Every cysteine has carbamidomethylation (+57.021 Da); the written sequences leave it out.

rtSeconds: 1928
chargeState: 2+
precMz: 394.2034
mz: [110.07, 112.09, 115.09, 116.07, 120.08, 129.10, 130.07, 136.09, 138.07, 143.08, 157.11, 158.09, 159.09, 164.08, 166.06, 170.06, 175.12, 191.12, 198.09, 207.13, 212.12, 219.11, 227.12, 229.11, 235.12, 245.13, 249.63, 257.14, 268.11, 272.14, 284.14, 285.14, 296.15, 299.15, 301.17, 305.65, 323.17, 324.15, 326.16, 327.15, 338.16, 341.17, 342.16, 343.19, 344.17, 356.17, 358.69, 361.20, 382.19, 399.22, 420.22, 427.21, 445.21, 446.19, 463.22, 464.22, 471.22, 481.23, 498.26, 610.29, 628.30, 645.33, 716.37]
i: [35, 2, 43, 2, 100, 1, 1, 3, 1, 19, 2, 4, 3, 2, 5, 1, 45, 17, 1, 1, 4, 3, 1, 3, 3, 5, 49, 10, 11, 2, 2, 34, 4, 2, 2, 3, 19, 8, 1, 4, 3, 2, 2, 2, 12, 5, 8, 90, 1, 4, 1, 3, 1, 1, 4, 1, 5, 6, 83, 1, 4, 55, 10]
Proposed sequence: AAFHWR
Assignment confidence: 0.98
PTMs: none
Molecular formula: C38H50N12O7
Error: -0.4 ppm
Explained intensity: 84%
Bond coverage: 5 of 5
Labelled peaks:
mz,ion
175.12,y1
361.20,y2
498.26,y3
645.33,y4
323.17,y4++
716.37,y5
358.69,y5++
143.08,b2
427.21,b4
157.11,y1-H2O
158.09,y1-NH3
343.19,y2-H2O
344.17,y2-NH3
481.23,y3-NH3
628.30,y4-NH3
272.14,b3-H2O
115.09,a2
399.22,a4
191.12,AF-CO internal
219.11,AF internal
257.14,FH-CO internal
285.14,FH internal
296.15,HW-CO internal
324.15,HW internal
356.17,AFH internal
471.22,FHW internal
110.07,imm. H
112.09,imm. R-NH3
120.08,imm. F
159.09,imm. W

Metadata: Sample species: Homo sapiens. How were the ions fragmented? By HCD.